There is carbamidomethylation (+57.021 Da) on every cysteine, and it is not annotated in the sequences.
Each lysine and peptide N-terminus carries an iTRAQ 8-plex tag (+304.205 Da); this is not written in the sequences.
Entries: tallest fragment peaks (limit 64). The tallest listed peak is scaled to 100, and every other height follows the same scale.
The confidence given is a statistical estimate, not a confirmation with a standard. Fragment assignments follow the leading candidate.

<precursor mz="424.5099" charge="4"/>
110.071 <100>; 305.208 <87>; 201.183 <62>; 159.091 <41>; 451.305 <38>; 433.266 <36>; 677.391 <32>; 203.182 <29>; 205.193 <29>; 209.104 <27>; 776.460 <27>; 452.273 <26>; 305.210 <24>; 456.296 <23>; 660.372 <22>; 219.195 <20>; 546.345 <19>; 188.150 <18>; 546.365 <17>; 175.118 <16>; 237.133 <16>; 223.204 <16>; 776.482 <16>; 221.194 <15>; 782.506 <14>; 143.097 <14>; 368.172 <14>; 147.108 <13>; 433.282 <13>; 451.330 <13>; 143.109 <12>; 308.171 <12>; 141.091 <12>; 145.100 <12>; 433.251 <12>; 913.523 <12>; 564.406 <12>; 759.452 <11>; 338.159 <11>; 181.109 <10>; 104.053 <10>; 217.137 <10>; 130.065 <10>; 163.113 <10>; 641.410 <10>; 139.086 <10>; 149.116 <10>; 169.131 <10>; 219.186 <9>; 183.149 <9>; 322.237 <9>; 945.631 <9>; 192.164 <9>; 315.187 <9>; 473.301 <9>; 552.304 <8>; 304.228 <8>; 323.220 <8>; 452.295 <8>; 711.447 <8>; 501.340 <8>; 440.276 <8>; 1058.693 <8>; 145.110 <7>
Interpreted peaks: 564.41 y(2)+; 782.51 y(4)+; 433.27 b(1)+; 546.37 b(2)+; 677.39 b(3)+; 776.46 b(4)+; 913.52 b(5)+; 660.37 b(3)-NH3+; 759.45 b(4)-NH3+; 308.17 int. VHA; 368.17 int. MVH; 104.05 immonium M; 110.07 immonium H; 305.21 intact tag
Best candidate: QLMVHAFIK
Certainty: 99%
Elemental formula: C65[13C]14H131N19[15N]2O17S | Mass error: -3.4 ppm | Bonds covered: 6 of 8 | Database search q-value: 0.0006 | Organism: Felis catus | Stretches of unproven order: A6-F7, I8-K9

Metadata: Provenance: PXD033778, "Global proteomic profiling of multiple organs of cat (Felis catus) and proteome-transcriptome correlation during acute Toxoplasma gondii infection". Origin (species): Felis catus. Conditions of this sample: time: 7 days post-infection. The enzyme used for digestion was trypsin. The peptides were measured on TripleTOF 5600.